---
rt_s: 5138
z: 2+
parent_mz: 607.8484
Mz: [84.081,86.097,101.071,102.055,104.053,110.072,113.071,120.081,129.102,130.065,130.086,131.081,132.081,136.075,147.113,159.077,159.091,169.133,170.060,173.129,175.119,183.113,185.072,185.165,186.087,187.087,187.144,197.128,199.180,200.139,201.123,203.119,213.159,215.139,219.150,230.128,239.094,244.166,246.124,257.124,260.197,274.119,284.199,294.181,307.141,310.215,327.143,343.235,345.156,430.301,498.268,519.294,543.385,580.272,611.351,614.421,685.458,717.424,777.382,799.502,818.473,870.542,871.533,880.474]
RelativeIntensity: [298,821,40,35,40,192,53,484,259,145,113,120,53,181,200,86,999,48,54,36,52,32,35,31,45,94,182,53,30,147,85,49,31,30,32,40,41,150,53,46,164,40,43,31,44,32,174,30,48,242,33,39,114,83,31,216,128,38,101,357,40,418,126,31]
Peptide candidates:
1) ASWANAAIGILK - 99%
Elemental formula: C56H91N15O15 | Calculated monoisotopic mass: 1213.6819 Da | Error: +0.3 ppm | Backbone bonds with an ion: 9 of 11 | Taxon: Streptococcus mutans | Measured neutral mass: 1213.682 Da
Fragment ions: 159.091 (Imm-W), 86.097 (Imm-L/I), 870.542 (y9), 799.502 (y8), 84.081 (Imm-K-17), 129.102 (y1-18), 430.301 (y4), 614.421 (y6), 147.113 (y1), 327.143 (b3-18), 260.197 (y2), 685.458 (y7), 131.081 (a2), 543.385 (y5), 130.086 (y1-17), 159.077 (b2), 246.124 (SW-28 internal), 345.156 (b3), 257.124 (ANA internal), 186.087 (AN internal), 284.199 (IGI internal), 274.119 (SW internal), 343.235 (y7^2)

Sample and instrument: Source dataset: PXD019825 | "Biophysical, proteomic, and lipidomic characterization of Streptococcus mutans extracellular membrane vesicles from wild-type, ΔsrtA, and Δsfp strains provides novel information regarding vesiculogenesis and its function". The sample originates from Streptococcus mutans serotype C. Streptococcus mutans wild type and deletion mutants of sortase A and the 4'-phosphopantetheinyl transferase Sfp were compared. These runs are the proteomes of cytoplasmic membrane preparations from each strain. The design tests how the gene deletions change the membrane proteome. The sample: material: cytoplasmic membrane; medium: Terleckyj defined medium; genotype: srtA deletion. Digest: trypsin. Mass spectrometer: Q Exactive HF.